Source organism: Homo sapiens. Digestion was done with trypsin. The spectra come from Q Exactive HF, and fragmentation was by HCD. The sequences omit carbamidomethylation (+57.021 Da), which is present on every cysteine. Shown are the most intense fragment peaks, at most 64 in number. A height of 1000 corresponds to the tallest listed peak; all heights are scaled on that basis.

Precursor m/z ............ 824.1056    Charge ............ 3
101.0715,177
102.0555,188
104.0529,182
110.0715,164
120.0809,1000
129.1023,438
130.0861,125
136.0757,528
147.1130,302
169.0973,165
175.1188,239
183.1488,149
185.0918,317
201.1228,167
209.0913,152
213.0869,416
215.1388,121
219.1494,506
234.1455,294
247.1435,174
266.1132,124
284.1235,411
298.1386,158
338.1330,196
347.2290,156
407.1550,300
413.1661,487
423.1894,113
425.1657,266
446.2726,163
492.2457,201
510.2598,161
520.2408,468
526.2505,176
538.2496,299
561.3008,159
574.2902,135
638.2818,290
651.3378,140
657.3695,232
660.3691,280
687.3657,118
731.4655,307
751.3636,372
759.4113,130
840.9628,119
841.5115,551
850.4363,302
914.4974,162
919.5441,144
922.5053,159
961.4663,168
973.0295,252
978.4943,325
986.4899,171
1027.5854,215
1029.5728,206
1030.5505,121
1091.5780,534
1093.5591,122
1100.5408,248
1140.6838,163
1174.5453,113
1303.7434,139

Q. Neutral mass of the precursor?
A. The neutral mass is 2469.295 Da, from (m/z − 1.00728) × 3.

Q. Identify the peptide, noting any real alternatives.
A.
- DPAELTYYTLYNGKPLLGTAAAK | 90%

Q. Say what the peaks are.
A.
y1 147.1130
y9 841.5115
y12 1140.6838
y13 1303.7434
y16(2+) 840.9628
y17(2+) 922.5053
y18(2+) 973.0295
y19(2+) 1029.5728
b2 213.0869
b3 284.1235
b4 413.1661
b5 526.2505
b20(2+) 1091.5780
y1-H2O 129.1023
y1-NH3 130.0861
y2-NH3 201.1228
b3-H2O 266.1132
a2 185.0918
int PAE 298.1386
int TLYN 492.2457
imm(E) 102.0555
imm(Y) 136.0757
Further peaks fit a co-eluting peptide: FVDGLMIHSGDPVNYYVDTAVR, 3+, precursor 823.40. Ions: y1 175.1188, b2 247.1435, y4 446.2726, y5 561.3008, y6 660.3691, y8 986.4899, y9 1100.5408